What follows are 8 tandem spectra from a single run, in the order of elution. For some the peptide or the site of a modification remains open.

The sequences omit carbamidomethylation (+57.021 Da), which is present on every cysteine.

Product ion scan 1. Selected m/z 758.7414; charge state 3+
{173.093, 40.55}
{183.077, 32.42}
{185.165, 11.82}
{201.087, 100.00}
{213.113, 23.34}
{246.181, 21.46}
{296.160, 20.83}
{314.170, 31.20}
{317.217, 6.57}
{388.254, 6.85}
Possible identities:
- EAIVSSTAVERPLAGGANYAAVK (60%)
Interpreted peaks: a_2 173.093, b_2-H2O 183.077, b_2 201.087, y_2 246.181, b_3-H2O 296.160, b_3 314.170, y_3 317.217, y_4 388.254

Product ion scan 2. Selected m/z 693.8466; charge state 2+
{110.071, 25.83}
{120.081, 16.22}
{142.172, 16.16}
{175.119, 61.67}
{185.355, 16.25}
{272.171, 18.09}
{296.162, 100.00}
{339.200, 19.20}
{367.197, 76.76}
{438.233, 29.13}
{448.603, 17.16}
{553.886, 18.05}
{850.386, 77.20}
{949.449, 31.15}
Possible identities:
- [Gln->pyro-Glu]-QIAAAVGSDTSVER (90%)
Molecular formula: C57H95N17O23
Theoretical neutral mass: 1385.6787 Da
Cleavages seen: 5 of 13
Order not fixed by the main ion series: Q1-A3, G7-E13
Interpreted peaks: y_1 175.119, b_3 296.162, a_4 339.200, b_4 367.197, b_5 438.233, y_8 850.386, y_9 949.449

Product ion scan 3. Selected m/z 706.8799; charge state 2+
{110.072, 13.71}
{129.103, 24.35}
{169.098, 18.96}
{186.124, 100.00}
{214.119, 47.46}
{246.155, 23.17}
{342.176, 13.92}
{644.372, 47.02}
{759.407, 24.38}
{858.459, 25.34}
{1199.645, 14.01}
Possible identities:
- NVGANVVDGIVEAR (90%)
Molecular formula: C59H101N19O21
Theoretical neutral mass: 1411.7419 Da
Cleavages seen: 6 of 13
Order not fixed by the main ion series: N1-V2, G3-A4, N5-V6, G9-E12, A13-R14
Interpreted peaks: a_2 186.124, b_2 214.119, y_2 246.155, b_4 342.176, y_6 644.372, y_7 759.407, y_8 858.459, y_12 1199.645

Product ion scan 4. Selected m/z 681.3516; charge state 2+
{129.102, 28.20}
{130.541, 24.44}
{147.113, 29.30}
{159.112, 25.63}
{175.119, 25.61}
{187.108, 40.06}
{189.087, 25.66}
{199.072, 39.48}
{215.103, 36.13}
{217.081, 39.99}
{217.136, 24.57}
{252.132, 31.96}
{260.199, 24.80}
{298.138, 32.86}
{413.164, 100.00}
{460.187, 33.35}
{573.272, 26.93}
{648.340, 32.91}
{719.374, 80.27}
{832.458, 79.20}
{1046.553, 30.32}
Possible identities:
- ESVDVLAMQEIK (99%)
Molecular formula: C58H100N14O21S
Theoretical neutral mass: 1360.6908 Da
Cleavages seen: 7 of 11
Order not fixed by the main ion series: E1-S2, D4-V5, M8-E10
Interpreted peaks: y_1-H2O 129.102, y_1 147.113, internal SV-CO 159.112, internal SV 187.108, a_2 189.087, b_2-H2O 199.072, internal VD 215.103, b_2 217.081, y_2 260.199, b_3-H2O 298.138, b_4-H2O 413.164, internal AMQE 460.187, y_5 648.340, y_6 719.374, y_7 832.458, y_9 1046.553

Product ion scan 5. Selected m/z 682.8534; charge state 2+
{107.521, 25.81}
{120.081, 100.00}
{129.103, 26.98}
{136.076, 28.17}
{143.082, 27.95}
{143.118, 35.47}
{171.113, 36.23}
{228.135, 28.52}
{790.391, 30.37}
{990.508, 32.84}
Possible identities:
- VAGFSLGQADIMR (90%)
Molecular formula: C59H97N17O18S
Theoretical neutral mass: 1363.6918 Da
Cleavages seen: 4 of 12
Order not fixed by the main ion series: V1-A2, S5-L6, G7-R13
Interpreted peaks: F immonium 120.081, a_2 143.118, b_2 171.113, b_3 228.135, y_7 790.391, y_9 990.508

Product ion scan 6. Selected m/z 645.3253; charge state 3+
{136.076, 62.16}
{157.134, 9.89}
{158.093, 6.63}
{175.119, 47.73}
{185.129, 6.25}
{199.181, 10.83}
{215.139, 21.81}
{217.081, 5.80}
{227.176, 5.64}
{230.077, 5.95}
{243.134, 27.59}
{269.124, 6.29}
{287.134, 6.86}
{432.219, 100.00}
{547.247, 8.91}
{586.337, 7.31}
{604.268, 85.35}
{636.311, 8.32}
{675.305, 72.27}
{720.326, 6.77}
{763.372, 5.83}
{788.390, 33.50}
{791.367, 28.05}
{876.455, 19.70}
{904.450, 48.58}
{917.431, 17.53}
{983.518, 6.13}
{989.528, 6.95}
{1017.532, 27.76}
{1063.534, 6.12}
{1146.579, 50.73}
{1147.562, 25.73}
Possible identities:
- YGLDRDAILELAGDGAER (99%)
Molecular formula: C82H132N24O30
Theoretical neutral mass: 1932.9541 Da
Cleavages seen: 10 of 17
Order not fixed by the main ion series: Y1-D6, G15-E17
Interpreted peaks: Y immonium 136.076, internal AI-CO 157.134, y_1-NH3 158.093, y_1 175.119, internal AI 185.129, internal IL-CO 199.181, internal LE-CO 215.139, internal IL 227.176, internal GDG 230.077, internal LE 243.134, y_2-NH3 287.134, y_4 432.219, y_5 547.247, y_6 604.268, y_7 675.305, b_6 720.326, a_7 763.372, y_8 788.390, b_7 791.367, a_8 876.455, b_8 904.450, y_9 917.431, b_9 1017.532, b_10 1146.579

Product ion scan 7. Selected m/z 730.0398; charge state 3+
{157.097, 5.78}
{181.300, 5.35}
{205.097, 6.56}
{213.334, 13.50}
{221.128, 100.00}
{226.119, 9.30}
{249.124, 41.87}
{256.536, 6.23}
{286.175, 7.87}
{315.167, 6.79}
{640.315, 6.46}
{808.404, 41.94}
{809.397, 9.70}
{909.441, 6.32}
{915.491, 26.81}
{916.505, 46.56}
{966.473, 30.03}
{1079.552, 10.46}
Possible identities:
- TFLSDFGVELLGTPAPHGSSR (90%)
Molecular formula: C98H150N26O31
Theoretical neutral mass: 2187.0960 Da
Cleavages seen: 6 of 20
Order not fixed by the main ion series: T1-F2, L3-L10, P14-A15, P16-R21
Interpreted peaks: internal GV 157.097, internal FG 205.097, a_2 221.128, b_2 249.124, y_6 640.315, y_8 808.404, y_9 909.441, y_10 966.473, y_11 1079.552

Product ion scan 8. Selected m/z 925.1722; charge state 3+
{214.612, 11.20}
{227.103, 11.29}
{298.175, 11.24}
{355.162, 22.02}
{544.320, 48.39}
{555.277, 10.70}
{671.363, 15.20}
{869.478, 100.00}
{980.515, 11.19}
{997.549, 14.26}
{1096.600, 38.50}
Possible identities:
- LLTDVELPVTPEQLEVQPIDAQAVR (60%)
Interpreted peaks: internal PE 227.103, internal PVT 298.175, internal PEQ 355.162, y_5 544.320, b_6 671.363, y_8 869.478, y_9-NH3 980.515, y_9 997.549, y_10 1096.600

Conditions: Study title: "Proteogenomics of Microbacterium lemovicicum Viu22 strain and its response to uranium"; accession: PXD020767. Source organism: Microbacterium sp. LEw-1055. Shotgun proteomics of the bacterium Microbacterium lemovicicum Viu22 exposed to 10 µM uranyl nitrate versus an untreated control, sampled at 30 min, 4 h and 24 h. Proteins were identified against a database derived from the strain's complete genome. Experimental condition: strain: Viu22. Protease used: trypsin. Analysis was carried out on Q Exactive HF.